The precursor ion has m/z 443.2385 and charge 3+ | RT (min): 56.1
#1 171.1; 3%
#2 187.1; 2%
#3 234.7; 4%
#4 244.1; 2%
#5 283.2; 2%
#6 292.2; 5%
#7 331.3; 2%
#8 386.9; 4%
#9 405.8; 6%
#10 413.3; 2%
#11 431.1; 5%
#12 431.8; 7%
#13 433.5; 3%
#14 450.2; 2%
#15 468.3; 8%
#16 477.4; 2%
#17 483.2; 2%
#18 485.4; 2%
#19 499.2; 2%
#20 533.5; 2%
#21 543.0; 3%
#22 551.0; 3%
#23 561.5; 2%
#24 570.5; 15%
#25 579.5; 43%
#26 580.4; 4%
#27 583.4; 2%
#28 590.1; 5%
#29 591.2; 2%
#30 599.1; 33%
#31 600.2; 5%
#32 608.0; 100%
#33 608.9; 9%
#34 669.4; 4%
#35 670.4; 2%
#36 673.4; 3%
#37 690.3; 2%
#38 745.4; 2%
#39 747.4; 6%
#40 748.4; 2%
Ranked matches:
* LGGFKIEDHSPK (0.99)
Modifications: none
Formula: C60H94N16O18
Intensity explained: 72%
Source protein: Glutathione S-transferase (KIW84_021437, A0A9D5B9B4)
Protein positions: 172-183
Taxon: Pisum sativum
Order not fixed by the main ion series: F4-E7, P11-K12
Explained peaks:
331.3: y3
468.3: y4
234.7: y4(2+)
292.2: y5(2+)
551.0: y9(2+)
579.5: y10(2+)
608.0: y11(2+)
171.1: b2
745.4: b7
543.0: b10(2+)
450.2: y4-H2O
570.5: y10-H2O(2+)
599.1: y11-H2O(2+)

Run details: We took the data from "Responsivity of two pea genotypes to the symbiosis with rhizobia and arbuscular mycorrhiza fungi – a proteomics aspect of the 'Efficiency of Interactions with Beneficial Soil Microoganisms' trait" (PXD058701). The material is from Lathyrus oleraceus. Conditions of this sample: strain: k-3358 (low responsive); material: root; treatment: non-inoculated control; time: 4 weeks growth; medium: non-sterile soil. Protease used: trypsin. Fragmentation was carried out by CID, with LTQ Orbitrap as the instrument. Fragment m/z values are accurate only to about 0.5.